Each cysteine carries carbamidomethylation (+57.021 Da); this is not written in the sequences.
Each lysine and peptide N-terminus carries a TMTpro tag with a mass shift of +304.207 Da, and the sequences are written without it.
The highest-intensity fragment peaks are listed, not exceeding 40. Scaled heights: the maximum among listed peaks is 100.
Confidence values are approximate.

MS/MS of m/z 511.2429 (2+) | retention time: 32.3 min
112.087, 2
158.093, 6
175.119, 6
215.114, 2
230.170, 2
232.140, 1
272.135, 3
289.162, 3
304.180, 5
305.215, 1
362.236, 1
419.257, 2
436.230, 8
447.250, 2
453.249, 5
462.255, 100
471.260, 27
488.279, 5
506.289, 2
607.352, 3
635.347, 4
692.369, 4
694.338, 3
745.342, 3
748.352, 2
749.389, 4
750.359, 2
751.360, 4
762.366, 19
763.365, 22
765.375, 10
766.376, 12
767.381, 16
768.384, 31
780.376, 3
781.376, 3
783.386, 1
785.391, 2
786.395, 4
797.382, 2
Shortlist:
- GGS(+79.97)FGGR (0.99)
Mods: phosphorylation on S3
Monoisotopic mass: 1020.4714 Da
Error: -0.2 ppm
Explained intensity: 45%
Bond coverage: 6 of 6
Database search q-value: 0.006
Marked peaks:
* 462.255 = p-H3PO4²⁺
* 436.230 = y4
* 175.119 = y1
* 158.093 = y1-NH3
* 488.279 = b3-H3PO4
* 692.369 = b5-H3PO4
* 635.347 = b4-H3PO4
* 749.389 = b6-H3PO4
* 272.135 = y3-NH3
* 289.162 = y3
* 215.114 = y2-NH3
* 419.257 = b2
* 112.087 = Imm-R-NH3
* 305.215 = cleaved tag
* 362.236 = b1
* 232.140 = y2

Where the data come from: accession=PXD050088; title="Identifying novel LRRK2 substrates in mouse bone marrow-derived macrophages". Organism(s): Mus musculus. Sample conditions: material: bone marrow-derived macrophages. Digestion enzyme: trypsin. Acquired on Orbitrap Eclipse with HCD.